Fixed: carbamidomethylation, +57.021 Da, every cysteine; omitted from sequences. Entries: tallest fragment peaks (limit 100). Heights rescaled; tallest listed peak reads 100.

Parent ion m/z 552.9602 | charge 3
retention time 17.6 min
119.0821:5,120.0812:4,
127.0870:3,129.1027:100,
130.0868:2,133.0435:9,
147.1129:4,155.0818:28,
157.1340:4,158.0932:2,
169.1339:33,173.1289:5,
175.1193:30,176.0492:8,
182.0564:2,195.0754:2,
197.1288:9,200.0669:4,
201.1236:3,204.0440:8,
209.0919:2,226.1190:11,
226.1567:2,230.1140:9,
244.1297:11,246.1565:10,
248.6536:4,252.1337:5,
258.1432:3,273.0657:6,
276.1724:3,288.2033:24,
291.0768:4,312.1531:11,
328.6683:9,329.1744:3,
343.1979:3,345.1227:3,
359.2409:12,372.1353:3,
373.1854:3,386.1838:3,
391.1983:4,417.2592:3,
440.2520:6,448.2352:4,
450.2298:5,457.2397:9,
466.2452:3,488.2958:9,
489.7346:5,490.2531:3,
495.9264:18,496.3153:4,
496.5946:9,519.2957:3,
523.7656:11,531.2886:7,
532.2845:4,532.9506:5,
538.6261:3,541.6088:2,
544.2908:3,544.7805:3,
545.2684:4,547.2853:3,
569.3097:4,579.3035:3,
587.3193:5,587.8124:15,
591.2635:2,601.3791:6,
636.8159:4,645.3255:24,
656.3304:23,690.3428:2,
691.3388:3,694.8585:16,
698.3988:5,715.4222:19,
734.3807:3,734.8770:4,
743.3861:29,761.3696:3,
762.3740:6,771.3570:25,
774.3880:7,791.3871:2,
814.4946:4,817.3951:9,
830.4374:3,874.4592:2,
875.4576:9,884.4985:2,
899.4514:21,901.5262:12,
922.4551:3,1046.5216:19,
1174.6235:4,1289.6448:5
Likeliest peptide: [Carbamyl]-KPVDKFKDCHLAR
P(correct): 99%
Chemical formula: C72H117N23O20S
Bond coverage: 12 of 12
Neutral mass: 1655.859 Da
Order not fixed by the main ion series: none
Ions assigned: immonium F at 120.0812, immonium C(cam) at 133.0435, y1-17 at 158.0932, y1 at 175.1193, y2 at 246.1565, y4^2 at 248.6536, b2-17 at 252.1337, int PVD at 312.1531, y5^2 at 328.6683, int VDK at 343.1979, y3 at 359.2409, y6^2 at 386.1838, int DKF at 391.1983, int PVDK at 440.2520, y7^2 at 450.2298, y12^3 at 495.9264, int DKFK at 519.2957, y8^2 at 523.7656, precursor-17^3 at 547.2853, y9-17^2 at 579.3035, int PVDKF at 587.3193, y9^2 at 587.8124, y10-17^2 at 636.8159, y10^2 at 645.3255, y5 at 656.3304, y11^2 at 694.8585, y12-18^2 at 734.3807, y12-17^2 at 734.8770, y12^2 at 743.3861, y6 at 771.3570, y7 at 899.4514, y8 at 1046.5216, y9 at 1174.6235, y10 at 1289.6448

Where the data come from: The biological source of the sample is Homo sapiens. Sample conditions: material: lung tissue; clinical group: lung squamous cell carcinoma tumor; method: label-free LC-MS/MS, Q Exactive, basic reversed-phase fractionation; fraction: bRPLC fraction 04. Protein digestion was performed with trypsin. Fragmentation = HCD.